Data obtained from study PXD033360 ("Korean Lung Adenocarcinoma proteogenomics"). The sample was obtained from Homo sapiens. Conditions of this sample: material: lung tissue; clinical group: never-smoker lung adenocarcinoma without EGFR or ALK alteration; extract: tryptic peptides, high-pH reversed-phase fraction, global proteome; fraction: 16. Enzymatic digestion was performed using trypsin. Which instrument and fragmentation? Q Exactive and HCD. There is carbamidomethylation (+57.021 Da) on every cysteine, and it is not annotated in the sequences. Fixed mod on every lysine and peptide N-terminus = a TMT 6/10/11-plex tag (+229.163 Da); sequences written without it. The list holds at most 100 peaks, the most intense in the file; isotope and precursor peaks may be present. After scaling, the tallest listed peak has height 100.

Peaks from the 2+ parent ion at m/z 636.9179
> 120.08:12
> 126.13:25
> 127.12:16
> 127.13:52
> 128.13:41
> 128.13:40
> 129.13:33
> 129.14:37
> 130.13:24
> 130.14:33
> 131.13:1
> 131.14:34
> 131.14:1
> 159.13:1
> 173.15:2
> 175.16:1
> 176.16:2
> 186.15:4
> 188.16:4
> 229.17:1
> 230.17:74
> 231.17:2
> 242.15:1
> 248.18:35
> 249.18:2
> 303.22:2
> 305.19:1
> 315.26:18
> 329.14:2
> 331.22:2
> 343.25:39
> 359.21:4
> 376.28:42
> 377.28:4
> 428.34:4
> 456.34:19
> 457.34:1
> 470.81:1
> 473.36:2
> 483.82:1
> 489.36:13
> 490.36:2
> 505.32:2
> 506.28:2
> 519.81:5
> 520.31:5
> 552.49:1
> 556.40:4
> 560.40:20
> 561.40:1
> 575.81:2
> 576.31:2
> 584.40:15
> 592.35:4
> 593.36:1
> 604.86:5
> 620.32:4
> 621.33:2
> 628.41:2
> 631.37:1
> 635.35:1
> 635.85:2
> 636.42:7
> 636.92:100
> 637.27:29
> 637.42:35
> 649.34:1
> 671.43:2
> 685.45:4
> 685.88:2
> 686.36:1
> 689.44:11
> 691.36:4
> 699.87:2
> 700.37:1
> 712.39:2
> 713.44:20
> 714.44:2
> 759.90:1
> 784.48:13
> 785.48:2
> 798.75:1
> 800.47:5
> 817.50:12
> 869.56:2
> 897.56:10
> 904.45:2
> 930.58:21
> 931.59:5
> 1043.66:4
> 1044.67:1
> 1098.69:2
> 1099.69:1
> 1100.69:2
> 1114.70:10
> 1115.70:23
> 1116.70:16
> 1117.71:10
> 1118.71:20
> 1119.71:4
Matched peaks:
* 636.92 = prec^2
* 230.17 = whole tag
* 127.13 = reporter
* 376.28 = y1
* 128.13 = reporter
* 128.13 = reporter
* 343.25 = b1
* 129.14 = reporter
* 637.42 = prec^2 13C
* 131.14 = reporter
* 130.14 = reporter
* 129.13 = reporter
* 126.13 = reporter
* 130.13 = reporter
* 930.58 = y6
* 713.44 = b4
* 560.40 = y3
* 456.34 = b2
* 315.26 = a1
* 127.12 = reporter
* 584.40 = b3
* 784.48 = b5
* 489.36 = y2
* 817.50 = y5
* 689.44 = y4
* 897.56 = b6
* 931.59 = y6 13C
* 800.47 = y5-17
* 428.34 = a2
* 685.45 = a4
* 556.40 = a3
* 377.28 = y1 13C
* 490.36 = y2 13C
* 231.17 = whole tag 13C
* 785.48 = b5 13C
* 628.41 = prec-17^2
* 329.14 = int. QEA
* 714.44 = b4 13C
* 671.43 = y4-18
* 869.56 = a6
* 131.13 = reporter
* 457.34 = b2 13C
* 131.14 = reporter
* 561.40 = y3 13C
* 242.15 = int. LQ
Candidates:
1. LLQEALK (prob. 99%)
PTMs: only the fixed ones | Elemental formula: C53[13C]8H107N11[15N]2O15 | Mass error: -0.5 ppm | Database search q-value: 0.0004 | Protein match: Surfeit locus protein 6 (SURF6, O75683) | Organism: Homo sapiens | Residues whose order the peaks leave open: none